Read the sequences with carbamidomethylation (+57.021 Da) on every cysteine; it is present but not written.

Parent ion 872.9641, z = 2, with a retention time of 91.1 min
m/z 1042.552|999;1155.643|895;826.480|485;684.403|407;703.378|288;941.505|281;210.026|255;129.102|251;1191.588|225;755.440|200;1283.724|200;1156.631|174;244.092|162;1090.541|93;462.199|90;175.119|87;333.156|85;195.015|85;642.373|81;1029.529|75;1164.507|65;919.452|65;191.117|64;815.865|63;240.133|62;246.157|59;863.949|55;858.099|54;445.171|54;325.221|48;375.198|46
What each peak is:
| m/z | ion |
|---|---|
| 175.119 | y1 |
| 246.157 | y2 |
| 375.198 | y3 |
| 684.403 | y6 |
| 755.440 | y7 |
| 826.480 | y8 |
| 941.505 | y9 |
| 1042.552 | y10 |
| 1155.643 | y11 |
| 1283.724 | y12 |
| 642.373 | y12^2 |
| 333.156 | b3 |
| 462.199 | b4 |
| 703.378 | b6 |
| 919.452 | b8 |
| 445.171 | b4-17 |
| 191.117 | a2 |
| 240.133 | internal-AAP |
| 244.092 | internal-NE |
Possible identities: {"AFNEKLTDAAPLVEAR": "99%"}
Chemical formula: C77H125N21O25; Monoisotopic mass: 1743.9155 Da; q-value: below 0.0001; Species: Pseudomonas aeruginosa; Residues the ladder does not order: A1-N3, P11-V13

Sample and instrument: The sample under study is from Pseudomonas aeruginosa PAO1. The sample: strain: PAO1; material: cell lysate; medium: iron-starvation medium. Proteolysis was carried out with trypsin. The measurements were made on Q Exactive.